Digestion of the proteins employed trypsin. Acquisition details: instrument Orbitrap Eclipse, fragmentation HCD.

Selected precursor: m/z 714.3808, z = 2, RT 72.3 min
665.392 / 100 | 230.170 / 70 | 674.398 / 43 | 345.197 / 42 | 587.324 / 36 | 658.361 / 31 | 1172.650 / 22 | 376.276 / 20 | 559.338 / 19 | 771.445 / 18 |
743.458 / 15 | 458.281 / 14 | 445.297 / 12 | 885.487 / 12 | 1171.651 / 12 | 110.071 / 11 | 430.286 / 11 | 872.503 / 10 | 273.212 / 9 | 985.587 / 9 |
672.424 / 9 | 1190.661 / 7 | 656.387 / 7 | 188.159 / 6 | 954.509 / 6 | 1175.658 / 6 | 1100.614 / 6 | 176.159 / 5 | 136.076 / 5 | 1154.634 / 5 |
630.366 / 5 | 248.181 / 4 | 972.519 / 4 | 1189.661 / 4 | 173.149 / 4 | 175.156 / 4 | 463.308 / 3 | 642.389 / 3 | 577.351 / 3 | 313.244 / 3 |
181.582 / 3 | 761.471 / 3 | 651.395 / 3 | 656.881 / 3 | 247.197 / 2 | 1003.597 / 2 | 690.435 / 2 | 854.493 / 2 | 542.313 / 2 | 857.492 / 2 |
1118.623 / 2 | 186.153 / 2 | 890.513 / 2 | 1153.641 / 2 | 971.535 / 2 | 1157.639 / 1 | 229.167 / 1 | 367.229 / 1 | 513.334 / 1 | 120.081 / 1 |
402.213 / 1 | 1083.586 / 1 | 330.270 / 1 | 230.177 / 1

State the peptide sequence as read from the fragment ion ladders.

From precursor m/z 714.3808 and charge 2+, the neutral mass comes to 1426.747 Da.

In the b series, reading runs from the N-terminus and begins at a proton (1.007):
b1 345.197: +344.190 = D with the terminal +229.16
b2 458.281: +113.084 = L/I
b3 587.324: +129.043 = E
b4 658.361: +71.037 = A
b5 771.445: +113.084 = L/I
b6 885.487: +114.042 = N
Between the last b ion and the whole peptide (MH+ - H2O): 524.26 = an unread stretch

Partial sequence: [TMT6plex]-DLEALN<gap 524.26>. Read L as L or I.

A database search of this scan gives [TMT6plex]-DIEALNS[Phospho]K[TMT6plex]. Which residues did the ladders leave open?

524.26: S[Phospho]K[TMT6plex], 524.256 by calculation
The whole peptide comes to 1426.747 Da, against 1426.747 measured.

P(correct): 0.99
Assignments:
| m/z | ion |
|---|---|
| 376.276 | y(1) |
| 345.197 | b(1) |
| 458.281 | b(2) |
| 587.324 | b(3) |
| 658.361 | b(4) |
| 771.445 | b(5) |
| 885.487 | b(6) |
| 445.297 | y(2)-H3PO4 |
| 672.424 | y(4)-H3PO4 |
| 743.458 | y(5)-H3PO4 |
| 872.503 | y(6)-H3PO4 |
| 985.587 | y(7)-H3PO4 |
| 954.509 | b(7)-H3PO4 |
| 430.286 | a(2) |
| 630.366 | a(4) |
| 857.492 | a(6) |
| 665.392 | precursor-H3PO4^2+ |
| 230.170 | intact tag |